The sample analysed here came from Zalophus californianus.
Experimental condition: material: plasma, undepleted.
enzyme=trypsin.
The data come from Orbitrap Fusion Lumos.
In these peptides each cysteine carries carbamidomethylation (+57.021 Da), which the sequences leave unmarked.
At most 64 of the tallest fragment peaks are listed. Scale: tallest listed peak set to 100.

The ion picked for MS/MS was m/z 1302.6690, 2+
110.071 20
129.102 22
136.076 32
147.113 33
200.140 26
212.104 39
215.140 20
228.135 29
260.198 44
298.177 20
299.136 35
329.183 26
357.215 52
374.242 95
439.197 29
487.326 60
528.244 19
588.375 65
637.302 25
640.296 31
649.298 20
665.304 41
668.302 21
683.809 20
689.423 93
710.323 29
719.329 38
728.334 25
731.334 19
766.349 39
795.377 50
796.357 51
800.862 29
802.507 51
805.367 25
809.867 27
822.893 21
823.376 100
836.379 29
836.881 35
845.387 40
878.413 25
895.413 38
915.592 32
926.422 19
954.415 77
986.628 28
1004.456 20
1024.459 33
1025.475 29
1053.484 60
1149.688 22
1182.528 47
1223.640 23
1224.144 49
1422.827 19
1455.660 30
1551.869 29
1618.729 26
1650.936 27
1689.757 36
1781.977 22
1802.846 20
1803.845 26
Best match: SAPNSGTAHMVETTAYALLTTLNLK (prob. 0.99)
PTMs: none | Chemical formula: C113H186N30O38S | Precursor error: -1.2 ppm | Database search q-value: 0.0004 | Order taken from the database: S1-A2, P3-H9, T13-A15
Annotation:
110.071 20 immonium H
129.102 22 y(1)-H2O+
136.076 32 immonium Y
147.113 33 y(1)+
200.140 26 ?
212.104 39 int. PN
215.140 20 int. LT
228.135 29 a(3)+
260.198 44 y(2)+
298.177 20 ?
299.136 35 int. PNS
329.183 26 int. TLN
357.215 52 y(3)-NH3+
374.242 95 y(3)+
439.197 29 b(5)-H2O+
487.326 60 y(4)+
528.244 19 int. PNSGTA
588.375 65 y(5)+
637.302 25 ?
640.296 31 ?
649.298 20 ?
665.304 41 ?
668.302 21 b(8)-H2O+
683.809 20 b(14)-H2O++
689.423 93 y(6)+
710.323 29 ?
719.329 38 b(15)-H2O++
728.334 25 b(15)++
731.334 19 ?
766.349 39 ?
795.377 50 a(9)+
796.357 51 ?
800.862 29 b(16)-H2O++
802.507 51 y(7)+
805.367 25 b(9)-H2O+
809.867 27 b(16)++
822.893 21 ?
823.376 100 b(9)+
836.379 29 b(17)-H2O++
836.881 35 b(17)-H2O++ isotope
845.387 40 b(17)++
878.413 25 ?
895.413 38 ?
915.592 32 y(8)+
926.422 19 a(10)+
954.415 77 b(10)+
986.628 28 y(9)+
1004.456 20 ?
1024.459 33 ?
1025.475 29 ?
1053.484 60 b(11)+
1149.688 22 y(10)+
1182.528 47 b(12)+
1223.640 23 y(23)++
1224.144 49 y(23)++ isotope
1422.827 19 y(13)+
1455.660 30 b(15)+
1551.869 29 y(14)+
1618.729 26 b(16)+
1650.936 27 y(15)+
1689.757 36 b(17)+
1781.977 22 y(16)+
1802.846 20 b(18)+
1803.845 26 b(18)+ isotope